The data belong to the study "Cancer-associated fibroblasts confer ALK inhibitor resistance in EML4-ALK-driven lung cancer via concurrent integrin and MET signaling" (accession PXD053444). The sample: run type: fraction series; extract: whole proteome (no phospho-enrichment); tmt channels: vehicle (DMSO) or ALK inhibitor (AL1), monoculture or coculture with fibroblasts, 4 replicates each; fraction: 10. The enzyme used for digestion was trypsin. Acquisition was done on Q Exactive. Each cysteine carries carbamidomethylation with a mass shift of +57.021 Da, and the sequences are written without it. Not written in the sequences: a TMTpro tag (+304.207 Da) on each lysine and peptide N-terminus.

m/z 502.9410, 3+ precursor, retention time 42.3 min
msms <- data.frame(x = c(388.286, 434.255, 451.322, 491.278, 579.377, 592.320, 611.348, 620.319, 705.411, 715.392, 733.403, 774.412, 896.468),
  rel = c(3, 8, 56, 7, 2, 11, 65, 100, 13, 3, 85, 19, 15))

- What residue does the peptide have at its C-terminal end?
  K = lysine.

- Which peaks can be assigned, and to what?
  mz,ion
451.32,y1 +K
611.35,y2 +C
774.41,y3 +Y
434.26,b1 +E
491.28,b2 +G
620.32,b3 +E
733.40,b4 +I
896.47,b5 +Y
715.39,b4-H2O
592.32,a3
705.41,a4

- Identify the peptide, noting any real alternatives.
  1. EGEIYCK - very strong

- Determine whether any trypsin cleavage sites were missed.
  The peptide contains none.

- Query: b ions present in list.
  b1, b2, b3, b4 and b5.